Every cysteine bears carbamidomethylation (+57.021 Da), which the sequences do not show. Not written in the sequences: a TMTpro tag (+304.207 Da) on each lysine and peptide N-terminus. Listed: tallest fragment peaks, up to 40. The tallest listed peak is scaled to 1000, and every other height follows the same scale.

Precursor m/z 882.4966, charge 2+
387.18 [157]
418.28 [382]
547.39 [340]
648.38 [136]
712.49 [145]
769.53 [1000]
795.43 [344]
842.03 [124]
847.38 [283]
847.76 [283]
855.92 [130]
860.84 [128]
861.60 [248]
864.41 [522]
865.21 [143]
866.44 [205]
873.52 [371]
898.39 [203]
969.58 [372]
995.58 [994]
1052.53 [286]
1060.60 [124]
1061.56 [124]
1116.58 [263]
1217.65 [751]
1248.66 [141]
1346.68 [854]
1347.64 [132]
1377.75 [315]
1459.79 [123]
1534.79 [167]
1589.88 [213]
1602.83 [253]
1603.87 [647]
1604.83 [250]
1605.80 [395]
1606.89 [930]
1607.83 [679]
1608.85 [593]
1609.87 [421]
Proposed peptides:
1. LETFAEGPVELVR	high, 99%
Precursor mass error: -0.2 ppm
Intensity explained: 54%
Bond coverage: 10 of 12
Peak annotations: 387.18 is y3+; 712.49 is y6+; 769.53 is y7+; 898.39 is y8+; 969.58 is y9+; 1116.58 is y10+; 1217.65 is y11+; 1346.68 is y12+; 418.28 is b1+; 547.39 is b2+; 648.38 is b3+; 795.43 is b4+; 866.44 is b5+; 995.58 is b6+; 1052.53 is b7+; 1248.66 is b9+; 1377.75 is b10+; 1589.88 is b12+; 873.52 is precursor-H2O++; 1347.64 is y12+ 13C

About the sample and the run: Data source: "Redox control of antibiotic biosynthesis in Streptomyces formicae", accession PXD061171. Sample origin: Streptomyces formicae. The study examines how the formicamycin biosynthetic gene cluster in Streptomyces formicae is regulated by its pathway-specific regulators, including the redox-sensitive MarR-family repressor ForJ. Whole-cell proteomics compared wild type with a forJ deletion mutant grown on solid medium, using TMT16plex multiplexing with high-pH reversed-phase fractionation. Protease: trypsin. MS2 spectra: CID, acquired on Orbitrap Eclipse. MS2 resolution: low (0.5 m/z tolerance).